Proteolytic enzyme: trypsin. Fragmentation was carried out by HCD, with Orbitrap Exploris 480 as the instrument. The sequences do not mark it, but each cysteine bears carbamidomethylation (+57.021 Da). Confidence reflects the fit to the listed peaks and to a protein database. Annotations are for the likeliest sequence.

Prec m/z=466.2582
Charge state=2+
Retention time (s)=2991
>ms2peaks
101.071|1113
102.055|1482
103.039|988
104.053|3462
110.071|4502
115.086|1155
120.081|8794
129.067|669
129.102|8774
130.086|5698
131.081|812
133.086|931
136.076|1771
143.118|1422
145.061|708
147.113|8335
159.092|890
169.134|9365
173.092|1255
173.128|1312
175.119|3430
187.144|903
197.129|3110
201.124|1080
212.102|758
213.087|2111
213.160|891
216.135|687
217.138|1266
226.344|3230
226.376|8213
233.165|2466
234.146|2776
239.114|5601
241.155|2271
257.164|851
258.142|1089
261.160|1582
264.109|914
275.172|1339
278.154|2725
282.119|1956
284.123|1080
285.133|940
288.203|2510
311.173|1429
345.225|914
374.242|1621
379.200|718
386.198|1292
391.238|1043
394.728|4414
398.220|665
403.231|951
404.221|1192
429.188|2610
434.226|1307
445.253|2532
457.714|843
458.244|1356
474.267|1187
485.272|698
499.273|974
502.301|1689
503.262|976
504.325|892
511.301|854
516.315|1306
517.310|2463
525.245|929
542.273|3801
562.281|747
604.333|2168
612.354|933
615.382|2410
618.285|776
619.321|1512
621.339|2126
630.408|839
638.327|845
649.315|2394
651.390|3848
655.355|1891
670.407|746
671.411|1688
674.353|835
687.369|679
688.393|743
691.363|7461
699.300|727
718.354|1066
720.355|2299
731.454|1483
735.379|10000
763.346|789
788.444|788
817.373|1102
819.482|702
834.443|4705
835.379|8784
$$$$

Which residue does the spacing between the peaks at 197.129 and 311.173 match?
Taking the difference yields 114.044, in agreement with asparagine (N), residue mass 114.043.

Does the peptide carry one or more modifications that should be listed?
Nope.

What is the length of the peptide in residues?
Length: 8 residues.

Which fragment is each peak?
y1 +R (175.12), y3 +VA (345.23), y4 +E (474.27), y5 +F (621.34), y6 +N (735.38), y7 +V (834.44), b2 +PV (197.13), b3 +N (311.17), b4 +F (458.24), y6-NH3 (718.35), a2 (169.13), Imm-E (102.06), Imm-F (120.08)

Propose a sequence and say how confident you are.
* PVNFEVAR | 90%

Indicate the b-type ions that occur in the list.
b2, b3 and b4.

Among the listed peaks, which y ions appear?
y1, y3, y4, y5, y6 and y7.